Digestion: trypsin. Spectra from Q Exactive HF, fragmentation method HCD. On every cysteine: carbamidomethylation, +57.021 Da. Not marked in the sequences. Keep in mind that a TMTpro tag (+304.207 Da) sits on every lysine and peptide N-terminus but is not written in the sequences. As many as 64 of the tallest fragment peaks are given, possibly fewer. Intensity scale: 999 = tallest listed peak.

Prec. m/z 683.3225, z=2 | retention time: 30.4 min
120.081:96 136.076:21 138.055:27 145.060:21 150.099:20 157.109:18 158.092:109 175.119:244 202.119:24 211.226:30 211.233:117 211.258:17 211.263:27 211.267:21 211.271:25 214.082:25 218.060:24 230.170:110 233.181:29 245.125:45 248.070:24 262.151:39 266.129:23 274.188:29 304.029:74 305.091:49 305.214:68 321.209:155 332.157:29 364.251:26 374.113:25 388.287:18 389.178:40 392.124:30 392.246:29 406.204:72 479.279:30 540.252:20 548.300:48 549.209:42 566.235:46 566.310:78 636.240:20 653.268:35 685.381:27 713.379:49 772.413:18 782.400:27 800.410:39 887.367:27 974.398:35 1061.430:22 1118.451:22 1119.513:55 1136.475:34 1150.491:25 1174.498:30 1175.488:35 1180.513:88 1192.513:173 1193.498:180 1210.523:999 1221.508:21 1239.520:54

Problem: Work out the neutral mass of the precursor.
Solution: M = (m/z − 1.00728) × 2 = 1364.630 Da.

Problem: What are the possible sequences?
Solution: SSSFSCGSSR
Chance of being right: 99%

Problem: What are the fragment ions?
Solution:
120.081: immonium F
157.109: y1-H2O
158.092: y1-NH3
175.119: y1
245.125: y2-NH3
262.151: y2
305.091: int. SCG
305.214: whole tag
332.157: y3-NH3
364.251: a1
389.178: y4-NH3
392.124: int. SCGS
392.246: b1
406.204: y4
479.279: b2
548.300: b3-H2O
549.209: y5-NH3
566.235: y5
566.310: b3
636.240: y6-NH3
653.268: y6
685.381: a4
713.379: b4
772.413: a5
782.400: b5-H2O
800.410: b5
887.367: y8
974.398: y9